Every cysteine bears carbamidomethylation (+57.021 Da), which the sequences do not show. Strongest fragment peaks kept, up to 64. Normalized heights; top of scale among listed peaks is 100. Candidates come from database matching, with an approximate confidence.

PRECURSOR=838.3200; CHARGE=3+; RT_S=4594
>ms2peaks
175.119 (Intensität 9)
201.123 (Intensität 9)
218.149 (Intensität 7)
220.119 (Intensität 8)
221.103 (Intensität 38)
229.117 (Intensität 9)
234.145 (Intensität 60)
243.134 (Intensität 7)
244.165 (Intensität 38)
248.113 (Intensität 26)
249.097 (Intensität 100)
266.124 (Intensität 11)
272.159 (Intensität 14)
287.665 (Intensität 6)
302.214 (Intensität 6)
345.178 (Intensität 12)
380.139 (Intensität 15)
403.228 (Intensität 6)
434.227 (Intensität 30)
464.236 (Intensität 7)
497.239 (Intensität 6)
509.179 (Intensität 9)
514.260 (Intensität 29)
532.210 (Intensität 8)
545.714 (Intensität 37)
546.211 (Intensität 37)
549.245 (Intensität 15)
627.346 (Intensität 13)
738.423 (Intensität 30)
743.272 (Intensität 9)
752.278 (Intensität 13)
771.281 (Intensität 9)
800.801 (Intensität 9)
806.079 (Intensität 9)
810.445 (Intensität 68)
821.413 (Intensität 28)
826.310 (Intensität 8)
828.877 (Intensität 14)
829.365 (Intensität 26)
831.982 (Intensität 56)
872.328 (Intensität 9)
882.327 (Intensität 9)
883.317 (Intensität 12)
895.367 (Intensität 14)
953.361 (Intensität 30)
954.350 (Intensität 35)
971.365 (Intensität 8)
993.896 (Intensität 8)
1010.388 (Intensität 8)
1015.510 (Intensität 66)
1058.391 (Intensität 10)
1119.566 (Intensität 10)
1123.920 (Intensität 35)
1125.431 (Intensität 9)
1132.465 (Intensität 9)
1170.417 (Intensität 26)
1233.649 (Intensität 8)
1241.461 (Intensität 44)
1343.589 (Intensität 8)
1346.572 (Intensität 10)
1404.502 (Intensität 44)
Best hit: QHMENEMAHYACDCWDAESK with an M+1 precursor (confidence 0.90)
Explained intensity: 57%
Backbone bonds with an ion: 12 of 19
Protein match: Glycine--tRNA ligase (GARS1, P41250)
Location: 431-450
Ion assignments:
y2: 234.145
y4: 434.227
y5: 549.245
y7: 895.367
y8: 1010.388
y9: 1170.417
y10: 1241.461
y11: 1404.502
y12++: 771.281
y14++: 872.328
y17++: 1058.391
y18++: 1123.920
b2: 266.124
b8: 971.365
y3-H2O: 345.178
b2-H2O: 248.113
b2-NH3: 249.097
b3-NH3: 380.139
b4-NH3: 509.179
b6-NH3: 752.278
b7-H2O: 882.327
b7-NH3: 883.317
b8-H2O: 953.361
b8-NH3: 954.350
b9-H2O++: 545.714
b9-NH3++: 546.211
b12-NH3++: 743.272
precursor-H2O+++: 831.982

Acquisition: The sample derives from Homo sapiens. Recorded for this sample: material: cultured cells; medium: RPMI 1640 with 10% fetal calf serum. Proteins were digested with trypsin. Peptide fragmentation: HCD.